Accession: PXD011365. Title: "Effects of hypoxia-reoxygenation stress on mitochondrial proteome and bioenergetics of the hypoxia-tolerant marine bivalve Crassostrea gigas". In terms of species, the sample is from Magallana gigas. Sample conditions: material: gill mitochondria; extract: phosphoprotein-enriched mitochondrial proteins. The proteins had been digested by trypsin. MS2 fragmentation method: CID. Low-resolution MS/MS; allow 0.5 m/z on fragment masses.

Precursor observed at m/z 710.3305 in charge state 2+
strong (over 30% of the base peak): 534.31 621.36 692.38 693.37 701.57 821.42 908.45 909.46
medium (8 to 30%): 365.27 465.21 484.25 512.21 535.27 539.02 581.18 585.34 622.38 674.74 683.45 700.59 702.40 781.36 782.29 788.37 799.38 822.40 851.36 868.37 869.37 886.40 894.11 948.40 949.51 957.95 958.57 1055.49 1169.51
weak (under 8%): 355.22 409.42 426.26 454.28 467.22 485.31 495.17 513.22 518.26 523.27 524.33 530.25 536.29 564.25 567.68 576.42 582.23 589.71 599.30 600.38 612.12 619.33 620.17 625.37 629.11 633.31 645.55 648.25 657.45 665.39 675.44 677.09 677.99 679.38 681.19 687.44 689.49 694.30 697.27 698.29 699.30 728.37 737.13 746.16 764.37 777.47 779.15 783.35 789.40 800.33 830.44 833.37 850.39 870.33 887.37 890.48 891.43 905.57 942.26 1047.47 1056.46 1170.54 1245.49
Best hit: YSNFSEASPYVR
Assignment confidence: very high
Modified residues: none | Calculated monoisotopic mass: 1418.6466 Da | Share of listed intensity explained: 68% | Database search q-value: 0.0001 | Protein: EF-hand domain-containing protein (A0A8W8JXS6) | Stretches of unproven order: Y1-S2, P9-V11
Matched peaks:
692.38 → y6
534.31 → y4
908.45 → y8
621.36 → y5
701.57 → parent-H2O^2+
693.37 → y6 M+1
821.42 → y7
909.46 → y8 M+1
512.21 → b4
622.38 → y5 M+1
535.27 → y4 M+1
886.40 → b8
484.25 → a4
799.38 → b7
782.29 → b7-NH3
1055.49 → y9
868.37 → b8-H2O
781.36 → b7-H2O
585.34 → y10^2+
822.40 → y7 M+1
581.18 → b5-H2O
365.27 → b3
1169.51 → y10
1056.46 → y9 M+1
599.30 → b5
728.37 → b6
890.48 → y8-H2O
887.37 → b8 M+1
1245.49 → b11
495.17 → b4-NH3
800.33 → b7 M+1
1170.54 → y10 M+1
513.22 → b4 M+1
783.35 → b7-NH3 M+1
600.38 → b5 M+1